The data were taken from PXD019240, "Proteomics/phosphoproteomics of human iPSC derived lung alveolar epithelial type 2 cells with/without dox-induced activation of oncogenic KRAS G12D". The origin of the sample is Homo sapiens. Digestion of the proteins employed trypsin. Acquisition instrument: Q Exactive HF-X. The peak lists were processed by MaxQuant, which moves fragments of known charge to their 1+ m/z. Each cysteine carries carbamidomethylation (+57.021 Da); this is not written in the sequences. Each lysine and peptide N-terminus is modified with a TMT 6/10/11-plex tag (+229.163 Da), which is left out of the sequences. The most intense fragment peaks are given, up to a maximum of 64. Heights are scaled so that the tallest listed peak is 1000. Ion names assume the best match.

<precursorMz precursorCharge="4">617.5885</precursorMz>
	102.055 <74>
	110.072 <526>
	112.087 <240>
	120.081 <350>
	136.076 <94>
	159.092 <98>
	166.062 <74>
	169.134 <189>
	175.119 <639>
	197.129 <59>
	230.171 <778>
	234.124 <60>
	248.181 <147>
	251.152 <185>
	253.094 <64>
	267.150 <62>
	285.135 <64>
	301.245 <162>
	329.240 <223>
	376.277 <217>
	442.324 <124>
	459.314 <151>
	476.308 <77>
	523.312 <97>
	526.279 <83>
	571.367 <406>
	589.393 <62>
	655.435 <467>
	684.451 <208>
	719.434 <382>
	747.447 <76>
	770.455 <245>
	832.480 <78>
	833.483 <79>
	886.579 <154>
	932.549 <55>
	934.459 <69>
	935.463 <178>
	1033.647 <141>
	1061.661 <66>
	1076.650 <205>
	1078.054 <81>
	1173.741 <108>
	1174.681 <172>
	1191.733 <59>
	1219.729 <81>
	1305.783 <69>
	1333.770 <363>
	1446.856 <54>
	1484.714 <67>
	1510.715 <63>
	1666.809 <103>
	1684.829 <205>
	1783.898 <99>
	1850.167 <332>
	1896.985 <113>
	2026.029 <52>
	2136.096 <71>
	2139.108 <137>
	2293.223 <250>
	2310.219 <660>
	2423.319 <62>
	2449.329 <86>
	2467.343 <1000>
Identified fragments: y1+ at 175.119; y11+ at 1484.714; y13+ at 1684.829; y14+ at 1783.898; y15+ at 1896.985; y16+ at 2026.029; y17+ at 2139.108; b1+ at 329.240; b2+ at 442.324; b3+ at 571.367; b4+ at 684.451; b17+ at 2293.223; y13-H2O+ at 1666.809; a1+ at 301.245; precursor+ at 2467.343; immonium E at 102.055; immonium R-NH3 at 112.087; cleaved tag at 230.171
Peptide call: VLELVSITANKNTCPGDR + a sodium ion in place of a proton (+21.982 Da) (site open)
Estimated confidence: 40%
Alternative assignments: none of these (prob. 60%)